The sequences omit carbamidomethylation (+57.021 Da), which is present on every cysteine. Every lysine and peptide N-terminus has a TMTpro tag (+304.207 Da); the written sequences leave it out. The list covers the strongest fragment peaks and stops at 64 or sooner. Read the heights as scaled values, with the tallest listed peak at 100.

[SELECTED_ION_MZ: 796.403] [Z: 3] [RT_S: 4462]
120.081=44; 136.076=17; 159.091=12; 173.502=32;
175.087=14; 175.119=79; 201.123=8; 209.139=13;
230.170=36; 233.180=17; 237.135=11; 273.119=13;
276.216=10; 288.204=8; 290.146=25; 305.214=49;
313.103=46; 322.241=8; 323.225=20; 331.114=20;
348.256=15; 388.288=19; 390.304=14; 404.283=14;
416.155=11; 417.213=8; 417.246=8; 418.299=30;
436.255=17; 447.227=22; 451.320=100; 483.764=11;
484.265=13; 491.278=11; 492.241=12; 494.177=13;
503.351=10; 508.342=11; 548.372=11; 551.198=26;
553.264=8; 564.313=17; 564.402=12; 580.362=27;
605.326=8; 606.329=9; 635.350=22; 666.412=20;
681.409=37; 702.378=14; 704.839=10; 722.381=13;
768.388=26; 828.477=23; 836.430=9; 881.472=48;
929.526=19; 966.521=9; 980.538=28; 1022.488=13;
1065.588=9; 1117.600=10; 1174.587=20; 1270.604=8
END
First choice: MQASNGETFHVLYLTTDR, high, 99%
Mods: only the fixed ones; Theoretical neutral mass: 2386.1912 Da; Organism: Rattus norvegicus
Explained peaks: {"120.081": "imm(F)", "136.076": "imm(Y)", "175.119": "y1", "273.119": "y2-NH3", "290.146": "y2", "305.214": "tag ion", "436.255": "b1", "492.241": "y4", "564.313": "b2", "605.326": "y5", "635.350": "b3", "722.381": "b4", "768.388": "y6", "836.430": "b5", "881.472": "y7", "980.538": "y8", "1022.488": "b7", "1117.600": "y9", "1270.604": "b9"}

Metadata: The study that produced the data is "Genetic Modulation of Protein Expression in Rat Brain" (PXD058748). The sample was obtained from Rattus norvegicus. Sample conditions: material: whole brain. The digesting enzyme was trypsin. Instrument: Orbitrap Fusion, HCD.